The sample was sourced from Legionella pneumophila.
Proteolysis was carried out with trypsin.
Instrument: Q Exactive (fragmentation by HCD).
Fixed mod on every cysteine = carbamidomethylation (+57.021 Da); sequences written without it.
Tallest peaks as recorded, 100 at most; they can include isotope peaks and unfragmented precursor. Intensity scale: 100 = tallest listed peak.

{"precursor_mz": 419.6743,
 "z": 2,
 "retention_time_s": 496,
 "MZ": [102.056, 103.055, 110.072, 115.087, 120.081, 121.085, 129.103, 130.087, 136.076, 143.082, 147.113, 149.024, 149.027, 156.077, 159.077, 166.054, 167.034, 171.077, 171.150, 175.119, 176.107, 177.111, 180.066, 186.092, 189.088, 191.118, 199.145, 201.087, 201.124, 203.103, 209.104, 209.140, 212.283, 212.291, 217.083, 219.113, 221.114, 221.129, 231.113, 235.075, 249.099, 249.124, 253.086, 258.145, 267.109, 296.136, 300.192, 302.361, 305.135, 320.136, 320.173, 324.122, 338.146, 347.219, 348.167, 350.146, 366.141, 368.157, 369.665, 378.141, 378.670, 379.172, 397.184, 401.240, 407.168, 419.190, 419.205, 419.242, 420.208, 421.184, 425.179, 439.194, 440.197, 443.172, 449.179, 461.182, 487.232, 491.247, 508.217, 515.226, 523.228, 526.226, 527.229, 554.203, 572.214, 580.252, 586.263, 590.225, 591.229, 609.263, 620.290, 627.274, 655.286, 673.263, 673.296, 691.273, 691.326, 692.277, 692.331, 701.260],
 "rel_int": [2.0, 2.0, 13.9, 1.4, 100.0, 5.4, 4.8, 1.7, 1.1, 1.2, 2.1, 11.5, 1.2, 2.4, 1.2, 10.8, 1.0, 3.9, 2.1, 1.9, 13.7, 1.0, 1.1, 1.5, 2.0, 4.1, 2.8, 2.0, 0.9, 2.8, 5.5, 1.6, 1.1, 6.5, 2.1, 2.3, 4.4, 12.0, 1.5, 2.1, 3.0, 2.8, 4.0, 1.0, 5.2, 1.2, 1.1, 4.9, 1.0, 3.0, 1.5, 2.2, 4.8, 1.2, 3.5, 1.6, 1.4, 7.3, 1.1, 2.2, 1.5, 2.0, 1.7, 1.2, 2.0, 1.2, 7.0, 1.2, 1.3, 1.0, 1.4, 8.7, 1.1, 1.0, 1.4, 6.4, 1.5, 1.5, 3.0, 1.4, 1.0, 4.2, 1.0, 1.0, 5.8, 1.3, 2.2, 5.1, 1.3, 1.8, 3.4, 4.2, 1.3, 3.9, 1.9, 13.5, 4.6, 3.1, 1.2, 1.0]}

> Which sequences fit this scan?
FTEHASM(ox)
Confidence: 99%
Other possibilities: none

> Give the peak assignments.
Imm-F at 120.081; Imm-H at 110.072; y6 at 691.273; a2 at 221.129; y1 at 166.054; TEHA internal at 439.194; TEH internal at 368.157; y4 at 461.182; y5-H2O at 572.214; HA internal at 209.104; Imm-F iso1 at 121.085; EH internal at 267.109; y5 at 590.225; EHA internal at 338.146; y5-CH4SO at 526.226; y6-CH4SO at 627.274; y2 at 253.086; y6-H2O at 673.263; y6 iso1 at 692.277; EH-H2O internal at 249.099; EHA-H2O internal at 320.136; b2 at 249.124; y3 at 324.122; b5 at 586.263; y2-H2O at 235.075; Imm-E at 102.056; y2-CH4SO at 189.088; b6 at 673.296; y4-CH4SO at 397.184; TEH-H2O internal at 350.146; a4 at 487.232; b2-H2O at 231.113; EHAS internal at 425.179; b4 at 515.226; b6-H2O at 655.286; y5 iso1 at 591.229; HAS internal at 296.136; AS internal at 159.077; TEHA internal iso1 at 440.197; y4-H2O at 443.172; y5-CH4SO iso1 at 527.229

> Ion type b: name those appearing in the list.
b2, b4, b5 and b6.

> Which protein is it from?
Outer membrane protein (JBK99_12835, A0A378KCP8), residues 338 to 344; the same sequence is also encoded elsewhere (other genes: 3).